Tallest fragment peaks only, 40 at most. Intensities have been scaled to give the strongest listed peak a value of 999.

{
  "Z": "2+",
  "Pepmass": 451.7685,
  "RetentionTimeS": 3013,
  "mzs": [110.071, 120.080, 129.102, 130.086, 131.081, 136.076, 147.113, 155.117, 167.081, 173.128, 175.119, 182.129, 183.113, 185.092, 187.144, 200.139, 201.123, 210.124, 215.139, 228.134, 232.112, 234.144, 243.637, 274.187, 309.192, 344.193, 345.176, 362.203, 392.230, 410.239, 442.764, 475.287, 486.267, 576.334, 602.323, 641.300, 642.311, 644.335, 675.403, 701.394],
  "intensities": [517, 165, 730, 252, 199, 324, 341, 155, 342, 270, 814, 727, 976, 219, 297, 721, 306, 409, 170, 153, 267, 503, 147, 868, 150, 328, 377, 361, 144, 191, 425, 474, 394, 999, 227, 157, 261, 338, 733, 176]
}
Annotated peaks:
y(1)	147.113
y(2)	234.144
y(3)	362.203
y(4)	475.287
y(5)	576.334
y(6)	675.403
b(2)	228.134
y(1)-H2O	129.102
y(1)-NH3	130.086
y(3)-H2O	344.193
y(3)-NH3	345.176
b(2)-H2O	210.124
b(3)-H2O	309.192
b(4)-H2O	410.239
a(2)	200.139
prec-H2O++	442.764
int VT-CO	173.128
int VT-H2O	183.113
int TL-CO	187.144
int VT	201.123
int TL	215.139
Putative IDs:
1. QVVTLQSK - 0.99
PTMs: none
Calculated monoisotopic mass: 901.5233 Da
Precursor error: -0.9 ppm
Bond coverage: 6 of 7
From protein: DNA mismatch repair protein Msh6 (Msh6, P54276)
Organism: Mus musculus
Measured neutral mass: 901.522 Da
Residues whose order the peaks leave open: Q1-V2

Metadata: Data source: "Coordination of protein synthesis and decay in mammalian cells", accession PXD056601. Material from Mus musculus was analysed. The digest was prepared with trypsin. Instrument: Orbitrap Exploris 480; fragmentation: HCD.